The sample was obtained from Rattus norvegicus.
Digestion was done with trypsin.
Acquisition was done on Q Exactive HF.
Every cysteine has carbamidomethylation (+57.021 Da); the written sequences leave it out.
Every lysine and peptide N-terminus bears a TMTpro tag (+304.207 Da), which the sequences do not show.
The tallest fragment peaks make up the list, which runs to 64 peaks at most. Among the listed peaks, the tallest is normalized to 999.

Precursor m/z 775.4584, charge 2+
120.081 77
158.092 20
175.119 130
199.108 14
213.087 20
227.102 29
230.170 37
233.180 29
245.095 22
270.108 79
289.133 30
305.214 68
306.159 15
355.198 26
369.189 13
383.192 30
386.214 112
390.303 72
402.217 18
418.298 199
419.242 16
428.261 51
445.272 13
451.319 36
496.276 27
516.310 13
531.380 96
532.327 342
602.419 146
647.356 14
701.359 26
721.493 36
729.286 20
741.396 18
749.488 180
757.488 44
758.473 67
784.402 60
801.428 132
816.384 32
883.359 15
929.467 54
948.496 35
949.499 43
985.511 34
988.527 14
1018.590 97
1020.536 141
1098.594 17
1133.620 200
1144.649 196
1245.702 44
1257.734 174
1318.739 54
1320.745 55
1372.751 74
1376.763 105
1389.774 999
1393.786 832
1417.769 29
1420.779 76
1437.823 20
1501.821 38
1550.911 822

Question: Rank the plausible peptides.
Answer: LIAFPGDILMR - very high

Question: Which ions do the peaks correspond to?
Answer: 120.081 is immonium F | 158.092 is y_1-17 | 175.119 is y_1 | 270.108 is int(PGD) | 289.133 is y_2-17 | 305.214 is tag ion | 306.159 is y_2 | 383.192 is int(PGDI) | 390.303 is a_1 | 402.217 is y_3-17 | 418.298 is b_1 | 419.242 is y_3 | 496.276 is int(PGDIL) | 531.380 is b_2 | 532.327 is y_4 | 602.419 is b_3 | 647.356 is y_5 | 721.493 is a_4 | 749.488 is b_4 | 784.402 is y_7-17 | 801.428 is y_7 | 948.496 is y_8 | 1018.590 is b_7

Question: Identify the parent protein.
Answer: Excitatory amino acid transporter 2 (Slc1a2, P31596), residues 77 to 87; the same sequence is also encoded elsewhere (other genes: 4).

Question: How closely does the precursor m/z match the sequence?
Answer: The theoretical m/z is 775.4584, which gives an error of 0.0 ppm.

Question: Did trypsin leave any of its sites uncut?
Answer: Missed cleavages: none.